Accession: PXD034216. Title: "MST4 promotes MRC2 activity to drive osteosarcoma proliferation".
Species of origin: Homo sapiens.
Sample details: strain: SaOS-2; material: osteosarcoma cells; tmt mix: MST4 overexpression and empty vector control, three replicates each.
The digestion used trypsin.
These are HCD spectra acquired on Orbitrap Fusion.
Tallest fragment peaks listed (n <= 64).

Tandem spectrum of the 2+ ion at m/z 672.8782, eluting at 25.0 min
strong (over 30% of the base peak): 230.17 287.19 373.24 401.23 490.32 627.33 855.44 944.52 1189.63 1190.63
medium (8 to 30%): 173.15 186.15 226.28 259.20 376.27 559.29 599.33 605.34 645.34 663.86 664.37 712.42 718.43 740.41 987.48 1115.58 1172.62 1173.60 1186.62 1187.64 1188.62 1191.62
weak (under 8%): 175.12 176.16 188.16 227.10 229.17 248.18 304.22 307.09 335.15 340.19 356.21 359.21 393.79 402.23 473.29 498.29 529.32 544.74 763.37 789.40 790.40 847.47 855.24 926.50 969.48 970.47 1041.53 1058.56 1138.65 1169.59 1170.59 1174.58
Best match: [+229.1629]-GNPEIDNK[+229.1629] - almost certain, 99%
Mods: a TMT 6/10/11-plex tag on the N-terminus and a TMT 6/10/11-plex tag on K8
Mass error: -2.4 ppm
Backbone bonds with an ion: 7 of 7
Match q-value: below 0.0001
Species: Homo sapiens
Measured neutral mass: 1343.742 Da
Order taken from the database: none
Fragment ions:
y1	376.27
y2	490.32
y3	605.34
y4	718.43
y5	847.47
y6	944.52
y7	1058.56
b1	287.19
b2	401.23
b3	498.29
b4	627.33
b5	740.41
b6	855.44
b7	969.48
y2-NH3	473.29
y6-H2O	926.50
a1	259.20
a2	373.24
a4	599.33
a5	712.42
precursor-NH3++	664.37
int(PE)	227.10
int(PEI)	340.19
intact tag	230.17